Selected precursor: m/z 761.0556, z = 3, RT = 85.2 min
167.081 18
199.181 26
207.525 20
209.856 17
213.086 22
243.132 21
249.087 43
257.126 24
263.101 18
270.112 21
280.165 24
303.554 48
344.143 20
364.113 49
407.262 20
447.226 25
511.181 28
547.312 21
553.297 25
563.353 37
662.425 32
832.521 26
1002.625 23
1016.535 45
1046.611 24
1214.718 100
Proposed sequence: (fo)-YGDFGTAAQQPDGLAVVGVFLK
Estimated probability: 40%
Alternatives: none found
Observed mass: 2280.145 Da
Marked peaks: y3 = 407.262, y5 = 563.353, y6 = 662.425, y8 = 832.521, y10 = 1002.625, y12 = 1214.718, b2 = 249.087, b3 = 364.113, b4 = 511.181, internal-PD = 213.086, internal-QQ = 257.126, internal-DF = 263.101, internal-PDGLAV = 553.297

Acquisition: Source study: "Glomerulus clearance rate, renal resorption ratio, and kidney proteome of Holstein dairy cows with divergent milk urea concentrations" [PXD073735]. Source organism: Bos taurus. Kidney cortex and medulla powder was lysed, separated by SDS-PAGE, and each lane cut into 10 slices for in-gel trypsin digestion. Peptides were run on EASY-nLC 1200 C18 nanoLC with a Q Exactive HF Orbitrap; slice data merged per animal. Cleavage enzyme: trypsin. Instrument for these spectra: Q Exactive HF.